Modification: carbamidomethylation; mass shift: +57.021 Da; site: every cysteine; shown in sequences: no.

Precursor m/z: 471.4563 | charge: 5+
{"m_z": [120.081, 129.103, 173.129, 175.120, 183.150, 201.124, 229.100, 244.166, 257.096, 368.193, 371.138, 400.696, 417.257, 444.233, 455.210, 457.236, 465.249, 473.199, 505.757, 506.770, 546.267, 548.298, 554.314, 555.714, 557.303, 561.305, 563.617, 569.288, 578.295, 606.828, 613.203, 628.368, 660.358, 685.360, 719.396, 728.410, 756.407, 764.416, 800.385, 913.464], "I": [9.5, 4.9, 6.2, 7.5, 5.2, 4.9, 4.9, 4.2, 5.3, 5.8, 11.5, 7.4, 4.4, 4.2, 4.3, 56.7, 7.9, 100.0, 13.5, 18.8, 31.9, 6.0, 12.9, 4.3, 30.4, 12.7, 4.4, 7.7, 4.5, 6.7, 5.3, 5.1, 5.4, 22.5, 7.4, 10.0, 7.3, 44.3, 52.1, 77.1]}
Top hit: QSGLPPHVDPIVTVLDMHNKR (90%)
Molecular formula: C103H169N31O30S; Backbone bonds with an ion: 9 of 20
Identified fragments: y1+ 175.12, y3+ 417.26, y4+ 554.31, y5+ 685.36, y6+ 800.39, y6++ 400.70, y7+ 913.46, y7++ 457.24, y8++ 506.77, y9++ 557.30, y10++ 606.83, y9-H2O++ 548.30, b4-H2O+ 368.19, b5-H2O+ 465.25, b10-H2O++ 505.76, int VT-CO 173.13, int VT 201.12, int PPHVD 546.27

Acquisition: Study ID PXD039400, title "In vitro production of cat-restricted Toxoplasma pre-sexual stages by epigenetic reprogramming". The study's record names Homo sapiens and Toxoplasma gondii RH. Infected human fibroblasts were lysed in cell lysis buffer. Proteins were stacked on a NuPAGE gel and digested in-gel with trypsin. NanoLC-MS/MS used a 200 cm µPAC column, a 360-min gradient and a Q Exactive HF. Conditions of this sample: strain: RH AP2XII-1 mAID / AP2XI-2 mAID; material: infected human foreskin fibroblast cells; genotype: AP2XII-1 and AP2XI-2 conditional double knockdown (auxin-inducible degron); treatment: indole-3-acetic acid (AP2 depletion); time: 48 h; medium: DMEM with 10% fetal bovine serum. Peptides were produced with trypsin as the protease. Acquisition instrument: Q Exactive HF.